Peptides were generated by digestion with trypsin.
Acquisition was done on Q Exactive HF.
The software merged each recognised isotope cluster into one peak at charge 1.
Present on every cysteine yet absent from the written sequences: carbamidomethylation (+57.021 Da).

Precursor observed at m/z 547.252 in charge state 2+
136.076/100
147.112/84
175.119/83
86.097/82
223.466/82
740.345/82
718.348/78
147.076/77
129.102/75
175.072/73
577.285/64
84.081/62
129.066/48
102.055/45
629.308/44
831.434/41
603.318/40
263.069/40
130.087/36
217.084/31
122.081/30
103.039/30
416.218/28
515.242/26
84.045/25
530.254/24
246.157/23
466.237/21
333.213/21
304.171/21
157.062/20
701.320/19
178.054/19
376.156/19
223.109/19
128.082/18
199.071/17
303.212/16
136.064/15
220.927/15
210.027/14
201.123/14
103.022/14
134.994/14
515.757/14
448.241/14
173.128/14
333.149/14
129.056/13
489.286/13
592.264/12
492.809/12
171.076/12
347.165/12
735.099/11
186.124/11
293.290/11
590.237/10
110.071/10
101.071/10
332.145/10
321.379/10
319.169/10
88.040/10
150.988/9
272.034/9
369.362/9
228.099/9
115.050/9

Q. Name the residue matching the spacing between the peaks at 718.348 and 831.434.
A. The residue matching the gap of 113.086 is leucine or isoleucine (L/I), residue mass 113.084.

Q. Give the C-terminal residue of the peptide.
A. Lysine, written K.

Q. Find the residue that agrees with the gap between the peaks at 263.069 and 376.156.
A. The distance between the peaks is 113.087, which fits the residue mass of leucine or isoleucine (L/I), 113.084.

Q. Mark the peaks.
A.
147.112,y1 +K
303.212,y2 +R
489.286,y4 +GE
603.318,y5 +N
718.348,y6 +D
831.434,y7 +L
416.218,y7++
263.069,b2 +M[+15.9949]D
376.156,b3 +L
129.102,y1-H2O
130.087,y1-NH3
701.320,y6-NH3
199.071,b2-CH4SO
84.045,E-H2O immonium
84.081,K-NH3 immonium
86.097,L/I immonium
88.040,D immonium
102.055,E immonium

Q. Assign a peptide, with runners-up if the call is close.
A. {"M[+15.9949]DLDNGERK": "near certain"}

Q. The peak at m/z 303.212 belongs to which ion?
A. The peak at m/z 303.212 is y2: the last 2 residues (RK), charge 1+.